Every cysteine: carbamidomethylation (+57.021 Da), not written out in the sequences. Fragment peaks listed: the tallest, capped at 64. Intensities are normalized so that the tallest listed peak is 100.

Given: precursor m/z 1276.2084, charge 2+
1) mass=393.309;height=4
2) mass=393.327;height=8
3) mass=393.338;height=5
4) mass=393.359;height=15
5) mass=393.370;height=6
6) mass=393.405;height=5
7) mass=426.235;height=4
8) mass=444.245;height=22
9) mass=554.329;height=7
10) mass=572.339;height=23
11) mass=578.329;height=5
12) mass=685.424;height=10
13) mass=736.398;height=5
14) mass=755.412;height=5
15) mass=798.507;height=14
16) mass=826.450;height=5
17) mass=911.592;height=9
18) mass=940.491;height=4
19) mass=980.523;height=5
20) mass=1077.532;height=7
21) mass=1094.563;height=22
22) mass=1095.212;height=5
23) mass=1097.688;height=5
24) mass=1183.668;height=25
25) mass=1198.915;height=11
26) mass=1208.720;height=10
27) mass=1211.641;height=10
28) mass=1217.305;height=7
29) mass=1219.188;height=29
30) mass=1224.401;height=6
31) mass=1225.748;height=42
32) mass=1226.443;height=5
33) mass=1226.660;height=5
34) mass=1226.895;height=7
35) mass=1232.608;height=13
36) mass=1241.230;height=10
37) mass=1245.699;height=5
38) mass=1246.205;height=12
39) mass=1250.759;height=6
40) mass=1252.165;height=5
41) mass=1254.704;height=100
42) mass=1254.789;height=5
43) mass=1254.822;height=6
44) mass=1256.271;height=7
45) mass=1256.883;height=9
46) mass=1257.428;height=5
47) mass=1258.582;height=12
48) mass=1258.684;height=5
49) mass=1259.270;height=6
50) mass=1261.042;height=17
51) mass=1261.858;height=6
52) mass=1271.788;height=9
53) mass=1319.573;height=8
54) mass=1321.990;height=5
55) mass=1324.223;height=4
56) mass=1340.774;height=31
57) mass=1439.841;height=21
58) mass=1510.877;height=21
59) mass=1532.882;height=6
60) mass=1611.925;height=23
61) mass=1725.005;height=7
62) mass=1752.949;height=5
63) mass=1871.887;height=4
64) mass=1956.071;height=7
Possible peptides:
1. (+43.01)-AAPLSLCALTAVDQSVLLLKPEAK: likely
What each peak is:
  1225.748 y11+
  1340.774 y12+
  1219.188 y23++
  1183.668 y22++
  572.339 y5+
  1611.925 y15+
  1094.563 b11-H2O+
  444.245 y4+
  1439.841 y13+
  1510.877 y14+
  798.507 y7+
  1208.720 y11-NH3+
  1211.641 b12+
  685.424 y6+
  911.592 y8+
  1956.071 y18+
  1725.005 y16+
  554.329 y5-H2O+
  578.329 b6-H2O+
  1097.688 y10+
  426.235 y4-H2O+
  940.491 b9+

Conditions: Biological source: Mus musculus. The proteins underwent trypsin digestion. Acquired on LTQ Orbitrap with CID.